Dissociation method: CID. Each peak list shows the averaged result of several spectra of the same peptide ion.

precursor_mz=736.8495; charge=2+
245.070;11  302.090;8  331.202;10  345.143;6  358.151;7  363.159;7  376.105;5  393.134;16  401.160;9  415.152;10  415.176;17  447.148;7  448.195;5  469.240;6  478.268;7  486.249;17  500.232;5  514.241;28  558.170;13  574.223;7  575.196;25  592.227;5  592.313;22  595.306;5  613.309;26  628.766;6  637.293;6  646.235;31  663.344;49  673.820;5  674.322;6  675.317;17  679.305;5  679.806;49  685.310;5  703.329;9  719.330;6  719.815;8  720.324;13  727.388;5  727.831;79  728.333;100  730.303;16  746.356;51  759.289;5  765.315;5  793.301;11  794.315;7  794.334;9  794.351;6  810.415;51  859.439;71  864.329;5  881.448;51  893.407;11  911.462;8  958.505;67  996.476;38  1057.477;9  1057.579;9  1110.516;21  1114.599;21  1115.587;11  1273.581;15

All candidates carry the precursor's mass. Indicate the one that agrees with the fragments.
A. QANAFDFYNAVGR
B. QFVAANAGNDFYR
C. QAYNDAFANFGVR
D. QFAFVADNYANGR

C, namely QAYNDAFANFGVR. Match counts for b and y ions: 4 for A, 1 for B, 12 for C and 1 for D.

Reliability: secure, 99%
Peaks accounted for:
331.202,y3
345.143,b3-H2O
363.159,b3
393.134,internal YND
478.268,y4
574.223,b5-H2O
575.196,b5-NH3
592.227,b5
592.313,y5
637.293,y11²⁺
646.235,b6-NH3
663.344,y6
727.831,p-H2O²⁺
728.333,p-NH3²⁺
793.301,b7-NH3
794.315,b7-NH3+i
810.415,y7
864.329,b8-NH3
881.448,y8
996.476,y9
1110.516,y10
1273.581,y11